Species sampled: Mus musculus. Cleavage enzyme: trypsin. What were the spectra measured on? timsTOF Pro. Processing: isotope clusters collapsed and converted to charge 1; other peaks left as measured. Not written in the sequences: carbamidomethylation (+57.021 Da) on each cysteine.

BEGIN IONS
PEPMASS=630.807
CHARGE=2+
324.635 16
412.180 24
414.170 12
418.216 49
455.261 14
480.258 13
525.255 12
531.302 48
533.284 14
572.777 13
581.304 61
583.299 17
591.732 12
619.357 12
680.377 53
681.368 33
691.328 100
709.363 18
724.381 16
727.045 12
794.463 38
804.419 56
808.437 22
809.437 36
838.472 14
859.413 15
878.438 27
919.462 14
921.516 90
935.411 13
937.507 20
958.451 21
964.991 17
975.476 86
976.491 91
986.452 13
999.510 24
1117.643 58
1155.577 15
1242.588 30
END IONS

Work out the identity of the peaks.
418.216 -> y3, 531.302 -> y4, 691.328 -> y5, 804.419 -> y6, 958.451 -> y8-NH3, 975.476 -> y8

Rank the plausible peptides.
DGIGNLCIWGR
Certainty: 0.99

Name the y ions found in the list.
y3, y4, y5, y6 and y8.

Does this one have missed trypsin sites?
No, none.

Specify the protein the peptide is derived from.
long-chain-fatty-acid--CoA ligase (Acsbg3, Q08EE8), residues 494 to 504.